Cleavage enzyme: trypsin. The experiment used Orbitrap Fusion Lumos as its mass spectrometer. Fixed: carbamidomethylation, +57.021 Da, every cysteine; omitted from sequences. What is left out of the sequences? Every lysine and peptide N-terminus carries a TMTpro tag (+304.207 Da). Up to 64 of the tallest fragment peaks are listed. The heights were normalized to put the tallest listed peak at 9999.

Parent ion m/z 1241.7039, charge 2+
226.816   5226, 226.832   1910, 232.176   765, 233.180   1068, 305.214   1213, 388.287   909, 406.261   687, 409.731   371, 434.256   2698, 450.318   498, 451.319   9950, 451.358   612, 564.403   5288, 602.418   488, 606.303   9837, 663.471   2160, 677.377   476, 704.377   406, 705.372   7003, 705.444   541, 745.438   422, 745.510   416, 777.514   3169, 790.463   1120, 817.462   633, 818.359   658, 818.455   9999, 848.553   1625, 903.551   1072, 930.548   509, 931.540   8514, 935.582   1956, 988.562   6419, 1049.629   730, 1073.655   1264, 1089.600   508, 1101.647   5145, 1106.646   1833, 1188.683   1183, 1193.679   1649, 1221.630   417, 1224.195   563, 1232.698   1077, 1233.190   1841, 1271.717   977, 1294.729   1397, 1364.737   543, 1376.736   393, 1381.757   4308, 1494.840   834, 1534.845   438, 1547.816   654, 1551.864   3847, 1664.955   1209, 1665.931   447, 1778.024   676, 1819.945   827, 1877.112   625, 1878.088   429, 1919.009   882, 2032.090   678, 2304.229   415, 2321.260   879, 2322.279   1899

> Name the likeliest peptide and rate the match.
EGDVLLGISTSGNSANVIK
Assignment confidence: confident, 99%

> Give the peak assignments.
305.214  tag ion
406.261  a1
434.256  b1
451.319  y1
564.403  y2
606.303  b3
663.471  y3
677.377  a4
705.372  b4
777.514  y4
790.463  a5
818.455  b5
848.553  y5
930.548  y16-NH3(2+)
931.540  b6
935.582  y6
988.562  b7
1049.629  y7
1073.655  a8
1101.647  b8
1106.646  y8
1188.683  b9
1193.679  y9
1232.698  p-H2O(2+)
1233.190  p-NH3(2+)
1271.717  b10-H2O
1294.729  y10
1364.737  y11-NH3
1381.757  y11
1494.840  y12
1534.845  y13-NH3
1547.816  b13
1551.864  y13
1664.955  y14
1778.024  y15
1819.945  b16
1877.112  y16
1919.009  b17
2032.090  b18

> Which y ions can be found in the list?
y1, y2, y3, y4, y5, y6, y7, y8, y9, y10, y11, y12, y13, y14, y15 and y16.

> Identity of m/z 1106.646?
The ion at m/z 1106.646 is y8, corresponding to the last 8 residues (GNSANVIK), charge 1+.

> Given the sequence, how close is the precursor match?
Expected m/z 1241.7041; deviation -0.1 ppm.

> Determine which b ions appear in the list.
b1, b3, b4, b5, b6, b7, b8, b9, b13, b16, b17 and b18.